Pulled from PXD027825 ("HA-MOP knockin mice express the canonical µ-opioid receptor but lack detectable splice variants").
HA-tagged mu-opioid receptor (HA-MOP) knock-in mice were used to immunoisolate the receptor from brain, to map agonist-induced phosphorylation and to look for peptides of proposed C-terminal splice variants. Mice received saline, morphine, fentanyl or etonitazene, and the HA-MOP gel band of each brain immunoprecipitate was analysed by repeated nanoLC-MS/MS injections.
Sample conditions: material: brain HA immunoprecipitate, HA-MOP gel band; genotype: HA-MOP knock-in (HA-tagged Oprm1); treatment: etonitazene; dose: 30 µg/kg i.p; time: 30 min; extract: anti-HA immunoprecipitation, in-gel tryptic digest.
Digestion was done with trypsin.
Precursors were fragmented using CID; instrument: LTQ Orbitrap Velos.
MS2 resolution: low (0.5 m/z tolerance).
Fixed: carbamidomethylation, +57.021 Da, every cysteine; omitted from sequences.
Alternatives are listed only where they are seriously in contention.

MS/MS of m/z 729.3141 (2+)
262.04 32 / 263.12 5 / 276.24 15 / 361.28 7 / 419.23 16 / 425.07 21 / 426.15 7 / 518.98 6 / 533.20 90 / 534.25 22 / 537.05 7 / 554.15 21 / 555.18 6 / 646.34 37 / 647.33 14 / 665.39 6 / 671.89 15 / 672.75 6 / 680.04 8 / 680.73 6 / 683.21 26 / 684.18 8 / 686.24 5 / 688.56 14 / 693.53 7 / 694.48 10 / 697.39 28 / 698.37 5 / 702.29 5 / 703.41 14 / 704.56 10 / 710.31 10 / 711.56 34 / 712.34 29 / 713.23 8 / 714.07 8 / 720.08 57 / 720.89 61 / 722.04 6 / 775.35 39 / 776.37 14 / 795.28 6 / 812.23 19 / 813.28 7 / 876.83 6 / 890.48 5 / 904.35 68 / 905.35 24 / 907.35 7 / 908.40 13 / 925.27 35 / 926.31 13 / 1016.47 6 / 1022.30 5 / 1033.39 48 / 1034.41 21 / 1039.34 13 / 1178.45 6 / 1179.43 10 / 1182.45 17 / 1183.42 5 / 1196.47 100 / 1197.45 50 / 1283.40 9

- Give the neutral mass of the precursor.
  The m/z less the proton mass (1.00728), all multiplied by 2, is 1456.614 Da.

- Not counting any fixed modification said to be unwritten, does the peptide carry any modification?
  Yes. The peptide carries the following: oxidation on M2 and methylation on E9.

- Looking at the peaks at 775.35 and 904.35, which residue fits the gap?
  A gap of 129.00 fits glutamate (E), residue mass 129.04.

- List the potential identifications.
  #1 NM[Oxidation]YEEEINE[Methyl]TR - fairly confident

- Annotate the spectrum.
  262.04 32 [b2] / 263.12 5 [unassigned] / 276.24 15 [y2] / 361.28 7 [unassigned] / 419.23 16 [y3] / 425.07 21 [b3] / 426.15 7 [b3+i] / 518.98 6 [unassigned] / 533.20 90 [y4] / 534.25 22 [y4+i] / 537.05 7 [b4-NH3] / 554.15 21 [b4] / 555.18 6 [b4+i] / 646.34 37 [y5] / 647.33 14 [y5+i] / 665.39 6 [unassigned] / 671.89 15 [unassigned] / 672.75 6 [unassigned] / 680.04 8 [unassigned] / 680.73 6 [unassigned] / 683.21 26 [b5] / 684.18 8 [b5+i] / 686.24 5 [unassigned] / 688.56 14 [unassigned] / 693.53 7 [unassigned] / 694.48 10 [unassigned] / 697.39 28 [unassigned] / 698.37 5 [unassigned] / 702.29 5 [unassigned] / 703.41 14 [unassigned] / 704.56 10 [unassigned] / 710.31 10 [unassigned] / 711.56 34 [unassigned] / 712.34 29 [unassigned] / 713.23 8 [unassigned] / 714.07 8 [unassigned] / 720.08 57 [prec-H2O(2+)] / 720.89 61 [unassigned] / 722.04 6 [unassigned] / 775.35 39 [y6] / 776.37 14 [y6+i] / 795.28 6 [b6-NH3] / 812.23 19 [b6] / 813.28 7 [b6+i] / 876.83 6 [unassigned] / 890.48 5 [unassigned] / 904.35 68 [y7] / 905.35 24 [y7+i] / 907.35 7 [b7-H2O] / 908.40 13 [unassigned] / 925.27 35 [b7] / 926.31 13 [b7+i] / 1016.47 6 [y8-NH3] / 1022.30 5 [b8-NH3] / 1033.39 48 [y8] / 1034.41 21 [y8+i] / 1039.34 13 [b8] / 1178.45 6 [y9-H2O] / 1179.43 10 [y9-NH3] / 1182.45 17 [b9] / 1183.42 5 [b9+i] / 1196.47 100 [y9] / 1197.45 50 [y9+i] / 1283.40 9 [b10]